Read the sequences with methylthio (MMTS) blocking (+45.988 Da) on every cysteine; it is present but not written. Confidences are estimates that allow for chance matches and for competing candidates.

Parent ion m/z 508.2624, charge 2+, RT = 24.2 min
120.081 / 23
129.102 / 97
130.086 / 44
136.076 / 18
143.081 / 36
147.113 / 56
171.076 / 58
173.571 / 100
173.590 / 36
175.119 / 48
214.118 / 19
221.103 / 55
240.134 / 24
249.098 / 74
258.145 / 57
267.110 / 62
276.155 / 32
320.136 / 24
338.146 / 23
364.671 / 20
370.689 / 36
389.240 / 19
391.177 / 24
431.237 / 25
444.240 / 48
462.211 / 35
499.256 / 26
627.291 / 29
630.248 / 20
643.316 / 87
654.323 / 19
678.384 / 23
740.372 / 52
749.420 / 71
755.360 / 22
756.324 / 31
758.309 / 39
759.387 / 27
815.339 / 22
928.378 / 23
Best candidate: EHAAAFIEK [0.99]
Mass error: -3.1 ppm | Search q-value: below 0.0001 | Protein: ABPA2 (Scgb1b2, O35176) | Residues: 78-86 | Taxon: Mus musculus | Residues the ladder does not order: E1-H2, A4-F6
Fragment ions: imm. F 120.08 | y1-H2O 129.10 | y1-NH3 130.09 | int AA 143.08 | y1 147.11 | int AAA 214.12 | b2-H2O 249.10 | y2-H2O 258.15 | b2 267.11 | y2 276.16 | b3-H2O 320.14 | b3 338.15 | b7^2+ 370.69 | y3 389.24 | b4-H2O 391.18 | b5-H2O 462.21 | prec-H2O^2+ 499.26 | b6 627.29 | y6 678.38 | b7 740.37 | y7 749.42

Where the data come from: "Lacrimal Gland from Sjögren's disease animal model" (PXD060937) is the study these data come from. The sample under study is from Mus musculus. The sample: material: lacrimal gland; strain: BALB/c; health: healthy control; time: 38 weeks of age; extract: urea lysate, S-Trap tryptic digest. The proteins underwent trypsin digestion. The mass spectrometer used was Orbitrap Fusion ETD, with HCD as the fragmentation method.